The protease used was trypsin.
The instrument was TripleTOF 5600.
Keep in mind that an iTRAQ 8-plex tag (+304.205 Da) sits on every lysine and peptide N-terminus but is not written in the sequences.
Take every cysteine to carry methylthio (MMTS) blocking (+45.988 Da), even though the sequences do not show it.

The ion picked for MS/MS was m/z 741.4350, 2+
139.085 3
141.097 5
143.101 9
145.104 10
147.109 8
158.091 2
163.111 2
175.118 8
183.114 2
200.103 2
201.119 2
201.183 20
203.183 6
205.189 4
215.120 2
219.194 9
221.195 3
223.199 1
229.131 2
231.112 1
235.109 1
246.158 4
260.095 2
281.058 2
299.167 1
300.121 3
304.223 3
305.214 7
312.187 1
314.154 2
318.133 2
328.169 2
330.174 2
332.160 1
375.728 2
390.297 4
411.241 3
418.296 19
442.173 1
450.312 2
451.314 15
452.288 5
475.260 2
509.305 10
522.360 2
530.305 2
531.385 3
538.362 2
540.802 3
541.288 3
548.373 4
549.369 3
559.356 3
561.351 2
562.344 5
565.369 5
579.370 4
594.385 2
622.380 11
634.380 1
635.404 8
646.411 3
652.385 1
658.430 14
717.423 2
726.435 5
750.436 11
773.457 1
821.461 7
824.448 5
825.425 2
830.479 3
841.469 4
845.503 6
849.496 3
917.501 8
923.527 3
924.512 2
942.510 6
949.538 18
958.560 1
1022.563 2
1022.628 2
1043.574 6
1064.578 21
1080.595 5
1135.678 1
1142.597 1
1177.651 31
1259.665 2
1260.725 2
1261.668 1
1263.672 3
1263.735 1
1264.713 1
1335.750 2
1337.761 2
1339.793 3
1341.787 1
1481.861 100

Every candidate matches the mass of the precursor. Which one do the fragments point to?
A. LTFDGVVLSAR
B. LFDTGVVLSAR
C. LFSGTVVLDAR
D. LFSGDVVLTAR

Pick D, LFSGDVVLTAR.

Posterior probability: 99%
Explained peaks: 158.091 (y1-NH3+); 175.118 (y1+); 229.131 (y2-NH3+); 246.158 (y2+); 305.214 (cleaved tag); 330.174 (y3-NH3+); 390.297 (a1+); 418.296 (b1+); 559.356 (y5+); 565.369 (b2+); 634.380 (b3-H2O+); 652.385 (b3+); 658.430 (y6+); 773.457 (y7+); 824.448 (b5+); 830.479 (y8+); 917.501 (y9+); 923.527 (b6+); 1022.563 (b7+); 1064.578 (y10+); 1135.678 (b8+); 1481.861 (p+)